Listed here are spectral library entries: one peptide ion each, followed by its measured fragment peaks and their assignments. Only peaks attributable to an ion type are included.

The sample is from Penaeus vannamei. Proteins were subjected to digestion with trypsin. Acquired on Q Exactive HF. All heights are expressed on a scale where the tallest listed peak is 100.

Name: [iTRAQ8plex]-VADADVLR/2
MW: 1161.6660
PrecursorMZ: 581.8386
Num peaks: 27
112.087 6 imm(R-NH3)
157.109 3 y1-H2O
158.092 14 y1-NH3
175.118 91 y1
185.165 3 int. VL-CO
213.159 3 int. VL
271.176 18 y2-NH3
286.140 5 int. ADV
288.202 8 y2
302.096 5 int. DAD
370.244 3 y3-NH3
373.136 8 int. ADAD
376.281 10 a1
387.270 100 y3
404.276 65 b1
475.314 13 b2
485.271 3 y4-NH3
502.292 7 y4
572.836 6 p-H2O++
573.334 79 y5
590.340 31 b3
661.379 5 b4
688.361 17 y6
759.398 61 y7
776.402 57 b5
875.474 16 b6
988.567 3 b7
Certainty: near certain, 99%

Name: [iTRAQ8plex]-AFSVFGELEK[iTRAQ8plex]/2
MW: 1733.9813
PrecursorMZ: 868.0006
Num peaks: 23
102.055 4 imm(E)
348.250 8 a1
376.245 100 b1
451.315 48 y1
495.323 8 a2
523.314 20 b2
580.359 10 y2
592.341 12 b3-H2O
610.348 19 b3
681.422 5 a4
691.405 10 b4-H2O
693.445 8 y3
709.418 16 b4
856.488 12 b5
879.512 10 y5
913.510 5 b6
1026.576 12 y6
1042.548 15 b7
1125.635 4 y7
1155.635 6 b8
1212.680 6 y8
1284.674 6 b9
1359.736 7 y9
Certainty: near certain, 99%

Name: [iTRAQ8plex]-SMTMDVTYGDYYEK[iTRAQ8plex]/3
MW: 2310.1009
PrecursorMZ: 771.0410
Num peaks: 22
102.054 4 imm(E)
104.053 6 imm(M)
136.075 100 imm(Y)
336.118 10 int. YGD
348.121 4 int. TMD
392.241 6 b1
451.313 64 y1
523.281 6 b2
562.350 7 y2-H2O
580.361 19 y2
606.315 4 b3-H2O
624.332 9 b3
743.423 15 y3
755.375 7 b4
870.396 33 b5
906.477 6 y4
969.466 12 b6
1052.501 12 b7-H2O
1070.517 7 b7
1078.523 8 y6
1290.602 7 b9
1405.621 4 b10
Certainty: near certain, 99%

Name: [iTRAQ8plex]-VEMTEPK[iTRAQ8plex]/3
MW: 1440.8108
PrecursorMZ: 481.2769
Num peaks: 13
102.055 32 imm(E)
104.053 15 imm(M)
274.687 48 y2++
305.209 27 whole tag
376.282 5 a1
404.278 42 b1
451.315 100 y1
505.324 6 a2
533.321 48 b2
548.369 53 y2
664.361 18 b3
747.398 17 b4-H2O
765.403 6 b4
Certainty: very likely, 95%